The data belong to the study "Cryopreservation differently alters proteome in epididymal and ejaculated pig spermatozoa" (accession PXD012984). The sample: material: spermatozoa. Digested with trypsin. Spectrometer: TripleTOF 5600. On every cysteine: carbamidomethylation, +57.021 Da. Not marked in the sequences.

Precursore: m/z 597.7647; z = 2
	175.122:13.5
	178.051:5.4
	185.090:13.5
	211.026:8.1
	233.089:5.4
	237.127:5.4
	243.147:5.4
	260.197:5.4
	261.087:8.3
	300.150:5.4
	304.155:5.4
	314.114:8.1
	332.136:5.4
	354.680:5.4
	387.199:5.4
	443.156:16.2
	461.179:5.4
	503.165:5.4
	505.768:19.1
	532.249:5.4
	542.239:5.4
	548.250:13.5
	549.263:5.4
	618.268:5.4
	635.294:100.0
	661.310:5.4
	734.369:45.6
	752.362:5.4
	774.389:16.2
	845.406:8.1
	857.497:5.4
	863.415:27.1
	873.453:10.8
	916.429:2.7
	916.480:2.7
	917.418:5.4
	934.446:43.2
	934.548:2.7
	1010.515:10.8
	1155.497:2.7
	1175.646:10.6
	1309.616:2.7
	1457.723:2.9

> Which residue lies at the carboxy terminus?
Arginine, symbol R.

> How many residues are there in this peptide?
10 residues long.

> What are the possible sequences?
EMAEVSMQNR [99%]

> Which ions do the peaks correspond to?
y1 at 175.122; b2 at 261.087; b3-H2O at 314.114; b3 at 332.136; b4-H2O at 443.156; b4 at 461.179; b5-H2O at 542.239; y4 at 548.250; y5-NH3 at 618.268; y5 at 635.294; y6 at 734.369; y7-H2O at 845.406; y7 at 863.415; y8-H2O at 916.429; y8-NH3 at 917.418; y8 at 934.446

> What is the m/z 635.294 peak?
m/z: 635.294 | Ion: y5 | Description: the last 5 residues (SMQNR), charge 1+

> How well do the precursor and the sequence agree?
Using the theoretical m/z of 597.7657, one obtains an error of -1.7 ppm.

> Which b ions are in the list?
b2, b3 and b4.